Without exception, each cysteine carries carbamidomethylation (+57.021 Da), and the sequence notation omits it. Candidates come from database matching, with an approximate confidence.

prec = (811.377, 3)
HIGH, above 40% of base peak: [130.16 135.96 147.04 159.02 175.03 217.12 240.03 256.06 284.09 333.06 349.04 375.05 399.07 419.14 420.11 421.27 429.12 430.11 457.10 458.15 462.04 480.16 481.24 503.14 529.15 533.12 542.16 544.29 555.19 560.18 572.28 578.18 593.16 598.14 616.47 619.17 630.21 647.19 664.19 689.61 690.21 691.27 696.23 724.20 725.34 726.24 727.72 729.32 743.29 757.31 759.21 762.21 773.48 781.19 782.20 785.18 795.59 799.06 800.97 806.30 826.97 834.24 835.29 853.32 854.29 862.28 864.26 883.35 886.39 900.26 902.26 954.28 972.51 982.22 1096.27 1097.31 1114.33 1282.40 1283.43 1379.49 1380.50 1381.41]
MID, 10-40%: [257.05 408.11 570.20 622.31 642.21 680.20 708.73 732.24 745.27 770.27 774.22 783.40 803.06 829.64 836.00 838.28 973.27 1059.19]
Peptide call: MIYNAAYLIPWDQEEDFGEK (very high)
PTMs: none
Theoretical neutral mass: 2431.1042 Da
Cleavages seen: 11 of 19
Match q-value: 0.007
Order not fixed by the main ion series: M1-Y3, N4-A5, Y7-I9, D12-Q13, E15-D16, G18-E19
Fragment matches:
135.96,imm(Y)
147.04,y1
159.02,imm(W)
217.12,a2
333.06,y3
408.11,b3
480.16,y4
593.16,b5
642.21,y10 2+
664.19,b6
690.21,y11 2+
724.20,y6
853.32,y7
1096.27,y9
1282.40,y10
1283.43,y10 iso1
1379.49,y11
1380.50,y11 iso1

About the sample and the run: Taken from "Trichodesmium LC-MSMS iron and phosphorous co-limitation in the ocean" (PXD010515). The sample analysed here came from Trichodesmium erythraeum IMS101. The sample: strain: IMS101. Enzyme: trypsin. Acquisition was done on Orbitrap Fusion. Fragment m/z values are accurate only to about 0.5.